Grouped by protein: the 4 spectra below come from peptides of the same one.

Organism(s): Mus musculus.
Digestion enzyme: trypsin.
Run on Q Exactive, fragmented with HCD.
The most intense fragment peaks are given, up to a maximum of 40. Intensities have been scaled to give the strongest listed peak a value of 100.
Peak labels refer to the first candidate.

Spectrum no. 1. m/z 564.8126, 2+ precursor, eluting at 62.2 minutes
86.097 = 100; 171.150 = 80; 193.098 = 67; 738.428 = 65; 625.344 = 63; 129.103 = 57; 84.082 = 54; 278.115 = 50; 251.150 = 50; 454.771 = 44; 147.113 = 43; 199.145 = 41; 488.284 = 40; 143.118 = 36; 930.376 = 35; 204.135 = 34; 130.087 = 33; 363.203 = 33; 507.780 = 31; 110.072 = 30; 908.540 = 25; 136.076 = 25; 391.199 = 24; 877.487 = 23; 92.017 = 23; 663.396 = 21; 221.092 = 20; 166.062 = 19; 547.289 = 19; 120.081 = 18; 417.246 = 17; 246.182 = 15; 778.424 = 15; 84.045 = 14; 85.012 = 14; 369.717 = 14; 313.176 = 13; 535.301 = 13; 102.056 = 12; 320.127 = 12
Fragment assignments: 147.113 = y1 +K; 204.135 = y2 +G; 417.246 = y5 +GGV; 488.284 = y6 +A; 625.344 = y7 +H; 313.176 = y7^2; 738.428 = y8 +I; 369.717 = y8^2; 908.540 = y10 +GI; 454.771 = y10^2; 221.092 = b2 +GY; 278.115 = b3 +G; 391.199 = b4 +I; 129.103 = y1-18; 130.087 = y1-17; 193.098 = a2; 363.203 = a4; 251.150 = int IH; 84.082 = immonium K-17; 86.097 = immonium L/I; 110.072 = immonium H; 136.076 = immonium Y
Rank 1: GYGIIHAGGVGK
Match confidence: 99%

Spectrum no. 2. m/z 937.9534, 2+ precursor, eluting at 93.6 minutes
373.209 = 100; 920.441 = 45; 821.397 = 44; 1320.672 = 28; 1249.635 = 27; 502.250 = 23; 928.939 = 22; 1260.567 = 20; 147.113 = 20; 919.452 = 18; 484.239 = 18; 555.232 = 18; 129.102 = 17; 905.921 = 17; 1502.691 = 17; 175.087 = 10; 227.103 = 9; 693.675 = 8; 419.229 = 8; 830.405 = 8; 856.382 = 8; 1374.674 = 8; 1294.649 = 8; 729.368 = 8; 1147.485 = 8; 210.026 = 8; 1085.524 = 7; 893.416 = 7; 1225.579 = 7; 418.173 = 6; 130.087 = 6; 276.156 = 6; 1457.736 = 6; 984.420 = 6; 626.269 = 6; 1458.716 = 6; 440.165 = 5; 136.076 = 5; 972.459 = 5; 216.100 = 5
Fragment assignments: 147.113 = y1 +K; 276.156 = y2 +E; 373.209 = y3 +P; 502.250 = y4 +E; 1249.635 = y10; 1320.672 = y11 +A; 1457.736 = y12 +H; 729.368 = y12^2; 830.405 = y13^2 +W(+15.99); 216.100 = b2 +TN; 418.173 = b3 +W(+15.99); 555.232 = b4 +H; 626.269 = b5 +A; 984.420 = b8 +TEQ; 1147.485 = b9 +Y; 1260.567 = b10 +I; 1502.691 = b12 +IE; 129.102 = y1-18; 130.087 = y1-17; 484.239 = y4-18; 821.397 = y13-18^2; 856.382 = b14-17^2; 928.939 = p-18^2; 227.103 = int EP; 136.076 = immonium Y
Rank 1: TNW(+15.99)HATEQYIIEPEK
Match confidence: 90%

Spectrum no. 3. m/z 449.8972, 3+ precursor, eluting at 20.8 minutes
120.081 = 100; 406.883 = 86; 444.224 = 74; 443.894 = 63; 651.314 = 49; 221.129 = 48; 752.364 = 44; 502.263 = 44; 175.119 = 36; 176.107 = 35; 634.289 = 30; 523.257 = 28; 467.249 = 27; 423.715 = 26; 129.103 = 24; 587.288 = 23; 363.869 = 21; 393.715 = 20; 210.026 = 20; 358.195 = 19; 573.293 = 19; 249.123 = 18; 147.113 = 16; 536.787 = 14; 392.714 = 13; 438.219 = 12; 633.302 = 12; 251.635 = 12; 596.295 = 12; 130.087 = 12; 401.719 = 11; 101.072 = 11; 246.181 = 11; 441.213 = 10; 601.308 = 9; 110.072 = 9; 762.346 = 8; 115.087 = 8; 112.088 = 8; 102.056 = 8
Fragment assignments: 175.119 = y1 +R; 502.263 = y4 +PTQ(+0.98); 251.635 = y4^2; 358.195 = y6^2 +GR; 393.715 = y7^2 +A; 467.249 = y8^2 +F; 363.869 = y9^3 +R; 406.883 = y10^3 +E; 633.302 = b5; 423.715 = b7^2 +GR; 587.288 = b10^2 +PTQ(+0.98); 536.787 = y9-17^2; 601.308 = y10-17^2; 102.056 = a1; 443.894 = p-18^3; 444.224 = p-17^3; 112.088 = immonium R-17; 120.081 = immonium F
Rank 1: EERFAGRPTQ(+0.98)R
Match confidence: 90%

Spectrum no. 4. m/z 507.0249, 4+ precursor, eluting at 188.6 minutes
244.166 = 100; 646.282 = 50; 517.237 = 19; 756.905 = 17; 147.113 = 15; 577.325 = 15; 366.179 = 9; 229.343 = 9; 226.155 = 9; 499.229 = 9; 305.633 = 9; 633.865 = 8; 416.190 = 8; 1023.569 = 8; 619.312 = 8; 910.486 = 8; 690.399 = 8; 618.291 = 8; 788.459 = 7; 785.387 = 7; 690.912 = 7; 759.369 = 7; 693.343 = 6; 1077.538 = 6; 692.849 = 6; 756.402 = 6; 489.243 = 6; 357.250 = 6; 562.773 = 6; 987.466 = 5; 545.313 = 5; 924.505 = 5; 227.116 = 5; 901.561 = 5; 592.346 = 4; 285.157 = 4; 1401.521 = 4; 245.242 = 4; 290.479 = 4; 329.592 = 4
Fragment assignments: 147.113 = y1 +K; 244.166 = y2 +P; 357.250 = y3 +I; 788.459 = y7; 901.561 = y8 +L; 577.325 = y10^2 +DH; 633.865 = y11^2 +L; 690.399 = y12^2 +L; 416.190 = b4; 517.237 = b5 +T; 646.282 = b6 +Q(+0.98); 759.369 = b7 +L; 987.466 = b9 +LD; 562.773 = b10^2 +H; 619.312 = b11^2 +L; 692.849 = b12^2 +F; 785.387 = b14^2 +AN; 226.155 = y2-18; 499.229 = b5-18; 489.243 = a5; 285.157 = int ANV; 366.179 = int LDH
Rank 1: GRDSTQ(+0.98)LLDHLFANVIPK
Match confidence: 99%

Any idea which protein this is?
Dimethylglycine dehydrogenase, mitochondrial (Dmgdh, Q9DBT9).

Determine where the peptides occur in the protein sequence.
TNWHATEQYIIEPEK (147-161), GYGIIHAGGVGK (391-402), EERFAGRPTQR (453-463), GRDSTQLLDHLFANVIPK (537-554).

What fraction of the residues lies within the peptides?
They cover 56 of 869 residues (6%).